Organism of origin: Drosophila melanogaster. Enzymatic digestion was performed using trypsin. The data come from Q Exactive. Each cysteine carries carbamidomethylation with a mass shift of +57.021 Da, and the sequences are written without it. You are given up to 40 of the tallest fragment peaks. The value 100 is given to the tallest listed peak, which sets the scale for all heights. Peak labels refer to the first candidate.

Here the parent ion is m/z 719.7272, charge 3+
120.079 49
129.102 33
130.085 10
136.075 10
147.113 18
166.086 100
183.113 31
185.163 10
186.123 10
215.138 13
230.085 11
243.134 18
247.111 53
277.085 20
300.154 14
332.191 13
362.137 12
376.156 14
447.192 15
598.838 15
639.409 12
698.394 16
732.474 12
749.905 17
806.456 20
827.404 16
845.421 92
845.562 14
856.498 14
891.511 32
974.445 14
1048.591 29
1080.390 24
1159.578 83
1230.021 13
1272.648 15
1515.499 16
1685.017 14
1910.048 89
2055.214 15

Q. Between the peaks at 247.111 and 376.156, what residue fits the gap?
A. That is a gap of 129.045, so it matches glutamate (E) (residue mass 129.043).

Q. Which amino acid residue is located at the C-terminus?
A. Lysine, K.

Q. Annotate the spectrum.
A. [(129.102, "y1-H2O"), (130.085, "y1-NH3"), (147.113, "y1"), (183.113, "b2-CH4SO"), (186.123, "internal GK"), (247.111, "b2"), (277.085, "internal M[+15.9949]E"), (300.154, "internal EAV"), (332.191, "y3"), (376.156, "b3"), (447.192, "b4"), (698.394, "parent-CH4SO^3"), (749.905, "y13^2"), (806.456, "y14^2"), (827.404, "y7-H2O"), (845.421, "y7"), (891.511, "y16^2"), (974.445, "y8"), (1159.578, "y10"), (1272.648, "y11")]

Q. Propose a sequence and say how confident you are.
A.
1. VM[+15.9949]EAVLILLGKEPTWENAK: 99%

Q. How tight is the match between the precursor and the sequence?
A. The theoretical m/z is 719.7257, which gives an error of +2.2 ppm.

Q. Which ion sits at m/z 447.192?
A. The signal at m/z 447.192 is annotated b4: the first 4 residues (VMEA), charge 1+.